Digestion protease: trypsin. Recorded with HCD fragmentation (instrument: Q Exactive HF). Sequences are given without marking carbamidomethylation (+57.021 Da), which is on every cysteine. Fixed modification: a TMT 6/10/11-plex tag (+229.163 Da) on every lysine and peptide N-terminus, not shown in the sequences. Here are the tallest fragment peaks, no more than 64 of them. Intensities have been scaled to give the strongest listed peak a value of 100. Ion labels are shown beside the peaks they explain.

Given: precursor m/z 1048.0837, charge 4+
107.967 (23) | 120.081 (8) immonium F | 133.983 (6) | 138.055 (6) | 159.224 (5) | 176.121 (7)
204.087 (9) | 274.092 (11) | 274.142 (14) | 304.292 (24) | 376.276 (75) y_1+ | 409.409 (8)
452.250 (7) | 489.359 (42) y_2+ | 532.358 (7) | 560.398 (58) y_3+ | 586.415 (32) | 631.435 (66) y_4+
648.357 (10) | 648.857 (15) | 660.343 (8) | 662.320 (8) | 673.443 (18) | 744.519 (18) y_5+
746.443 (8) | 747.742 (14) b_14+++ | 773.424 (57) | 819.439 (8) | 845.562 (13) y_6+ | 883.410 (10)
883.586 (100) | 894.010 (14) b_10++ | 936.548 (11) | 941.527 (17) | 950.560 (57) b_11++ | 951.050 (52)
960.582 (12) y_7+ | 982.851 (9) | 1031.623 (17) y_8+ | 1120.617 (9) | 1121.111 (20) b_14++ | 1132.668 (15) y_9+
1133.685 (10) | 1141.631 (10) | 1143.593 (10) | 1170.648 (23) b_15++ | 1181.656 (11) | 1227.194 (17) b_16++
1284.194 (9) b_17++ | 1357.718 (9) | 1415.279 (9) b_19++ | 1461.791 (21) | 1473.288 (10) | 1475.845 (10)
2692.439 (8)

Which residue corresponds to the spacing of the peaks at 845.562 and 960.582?
Gap: 115.020 | Match: aspartate (D) | Residue mass: 115.027

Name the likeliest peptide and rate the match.
* KKEPVGEDESIPEDVLNFDDLTADTLAALK (very strong)

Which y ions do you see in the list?
y1, y2, y3, y4, y5, y6, y7, y8 and y9.

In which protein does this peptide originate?
Serine--tRNA ligase, cytoplasmic (Sars1, Q6P799), residues 70 to 99.